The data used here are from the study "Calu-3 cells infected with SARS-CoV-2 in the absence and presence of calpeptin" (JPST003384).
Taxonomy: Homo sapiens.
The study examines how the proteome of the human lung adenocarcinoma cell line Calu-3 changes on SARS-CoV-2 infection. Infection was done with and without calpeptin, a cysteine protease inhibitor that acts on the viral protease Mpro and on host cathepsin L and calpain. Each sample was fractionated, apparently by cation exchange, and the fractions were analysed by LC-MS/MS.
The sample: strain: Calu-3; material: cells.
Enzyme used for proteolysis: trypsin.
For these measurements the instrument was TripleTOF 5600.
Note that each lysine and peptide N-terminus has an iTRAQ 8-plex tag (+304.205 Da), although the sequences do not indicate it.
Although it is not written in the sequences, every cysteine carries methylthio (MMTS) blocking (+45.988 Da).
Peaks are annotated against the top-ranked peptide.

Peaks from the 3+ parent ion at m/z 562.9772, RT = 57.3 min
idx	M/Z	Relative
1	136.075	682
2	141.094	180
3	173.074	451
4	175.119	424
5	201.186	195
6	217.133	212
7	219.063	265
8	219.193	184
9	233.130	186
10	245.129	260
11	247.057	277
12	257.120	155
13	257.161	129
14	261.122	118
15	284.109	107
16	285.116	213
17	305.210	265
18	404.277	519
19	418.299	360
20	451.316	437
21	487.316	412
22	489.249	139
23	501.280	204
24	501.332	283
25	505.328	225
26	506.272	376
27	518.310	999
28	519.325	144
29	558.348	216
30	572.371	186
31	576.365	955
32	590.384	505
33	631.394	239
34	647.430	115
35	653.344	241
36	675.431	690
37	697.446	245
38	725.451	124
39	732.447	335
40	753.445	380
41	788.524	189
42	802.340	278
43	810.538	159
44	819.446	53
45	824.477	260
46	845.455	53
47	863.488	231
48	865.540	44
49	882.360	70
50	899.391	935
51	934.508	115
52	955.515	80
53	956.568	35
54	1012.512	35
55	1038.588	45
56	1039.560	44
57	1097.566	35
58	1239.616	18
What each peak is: [(576.37, "b3"), (899.39, "y7"), (675.43, "b4"), (136.08, "imm Y"), (404.28, "b1"), (175.12, "y1"), (487.32, "b2-H2O"), (506.27, "y4"), (802.34, "y6"), (247.06, "internal-PC"), (219.06, "internal-PC-CO"), (305.21, "whole tag"), (245.13, "y4-NH3^2"), (653.34, "y5"), (505.33, "b2"), (558.35, "b3-H2O"), (788.52, "b5"), (233.13, "internal-PY-CO"), (489.25, "y4-NH3"), (261.12, "internal-PY"), (882.36, "y7-NH3")]
Rank 1: VTAVIPCFPYAR
P(correct): 0.90
Lower-ranked matches: n/a
Mods: only the fixed ones | Calculated mass: 1685.8940 Da | Precursor mass error: +9.3 ppm | Share of listed intensity explained: 50% | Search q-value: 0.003 | Measured neutral mass: 1685.910 Da | Residues the ladder does not order: P9-A11